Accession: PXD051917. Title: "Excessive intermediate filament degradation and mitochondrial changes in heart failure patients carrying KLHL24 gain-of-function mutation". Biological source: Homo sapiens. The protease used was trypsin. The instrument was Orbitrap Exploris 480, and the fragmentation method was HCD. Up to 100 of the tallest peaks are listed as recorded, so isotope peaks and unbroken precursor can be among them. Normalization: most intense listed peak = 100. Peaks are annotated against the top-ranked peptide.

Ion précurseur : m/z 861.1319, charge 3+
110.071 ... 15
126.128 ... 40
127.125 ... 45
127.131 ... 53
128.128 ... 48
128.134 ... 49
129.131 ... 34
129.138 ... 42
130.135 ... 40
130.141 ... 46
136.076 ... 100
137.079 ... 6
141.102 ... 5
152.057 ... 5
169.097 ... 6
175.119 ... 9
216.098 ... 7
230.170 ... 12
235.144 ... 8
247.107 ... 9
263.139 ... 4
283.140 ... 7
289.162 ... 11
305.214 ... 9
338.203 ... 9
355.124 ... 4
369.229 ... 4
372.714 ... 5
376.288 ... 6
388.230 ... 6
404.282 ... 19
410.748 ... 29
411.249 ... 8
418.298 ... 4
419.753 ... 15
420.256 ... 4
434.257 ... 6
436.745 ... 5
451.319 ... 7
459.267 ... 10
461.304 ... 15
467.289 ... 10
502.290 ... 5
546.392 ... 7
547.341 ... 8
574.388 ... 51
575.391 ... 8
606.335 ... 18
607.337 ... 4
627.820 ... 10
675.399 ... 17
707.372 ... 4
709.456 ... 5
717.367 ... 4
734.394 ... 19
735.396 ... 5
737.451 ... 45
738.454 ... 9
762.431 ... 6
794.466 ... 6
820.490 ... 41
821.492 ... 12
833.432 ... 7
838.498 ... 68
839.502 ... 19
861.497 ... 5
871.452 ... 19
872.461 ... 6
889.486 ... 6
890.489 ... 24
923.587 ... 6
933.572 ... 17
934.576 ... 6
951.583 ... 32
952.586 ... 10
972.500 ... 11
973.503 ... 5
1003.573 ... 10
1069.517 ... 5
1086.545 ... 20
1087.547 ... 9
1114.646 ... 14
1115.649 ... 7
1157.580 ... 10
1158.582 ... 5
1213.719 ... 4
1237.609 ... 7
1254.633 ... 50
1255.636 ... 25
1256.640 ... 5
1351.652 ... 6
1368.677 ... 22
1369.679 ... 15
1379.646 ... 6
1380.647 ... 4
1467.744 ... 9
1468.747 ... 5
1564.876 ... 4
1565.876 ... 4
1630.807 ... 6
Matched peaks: 175.12 [y1]; 289.16 [y3]; 388.23 [y4]; 459.27 [y5]; 606.34 [y6]; 734.39 [y7]; 871.45 [y8]; 972.50 [y9]; 1086.55 [y10]; 1157.58 [y11]; 1254.63 [y12]; 627.82 [y12 2+]; 1368.68 [y13]; 1467.74 [y14]; 1630.81 [y15]; 404.28 [b1]; 461.30 [b2]; 574.39 [b3]; 737.45 [b4]; 838.50 [b5]; 951.58 [b6]; 1114.65 [b7]; 1213.72 [b8]; 717.37 [y7-NH3]; 1069.52 [y10-NH3]; 1237.61 [y12-NH3]; 1351.65 [y13-NH3]; 820.49 [b5-H2O]; 933.57 [b6-H2O]; 376.29 [a1]; 546.39 [a3]; 709.46 [a4]; 923.59 [a6]; 141.10 [int PA-CO]; 169.10 [int PA]; 216.10 [int NT]; 235.14 [int YV-CO]; 263.14 [int YV]; 283.14 [int NPA]; 110.07 [imm. H]; 136.08 [imm. Y]; 305.21 [tag ion]; 126.13 [tag reporter]; 127.13 [tag reporter]; 127.13 [tag reporter]; 128.13 [tag reporter]; 128.13 [tag reporter]; 129.13 [tag reporter]; 129.14 [tag reporter]; 130.14 [tag reporter]; 130.14 [tag reporter]; 137.08 [imm. Y iso1]; 575.39 [b3 iso1]; 607.34 [y6 iso1]; 735.40 [y7 iso1]; 738.45 [b4 iso1]; 821.49 [b5-H2O iso1]; 839.50 [b5 iso1]; 872.46 [y8 iso1]; 934.58 [b6-H2O iso1]; 952.59 [b6 iso1]; 973.50 [y9 iso1]; 1087.55 [y10 iso1]; 1115.65 [b7 iso1]; 1158.58 [y11 iso1]; 1255.64 [y12 iso1]; 1256.64 [y12 iso2]; 1369.68 [y13 iso1]; 1468.75 [y14 iso1]
Peptide call: [+304.2071]-VGLYTIYVNPANTHQFAVGGR (confidence 99%)
Chemical formula: C112[13C]7H182N30[15N]2O32
Calculated monoisotopic mass: 2580.3773 Da
Precursor mass error: -1.3 ppm
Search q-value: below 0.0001
Organism: Homo sapiens
Residues whose order the peaks leave open: none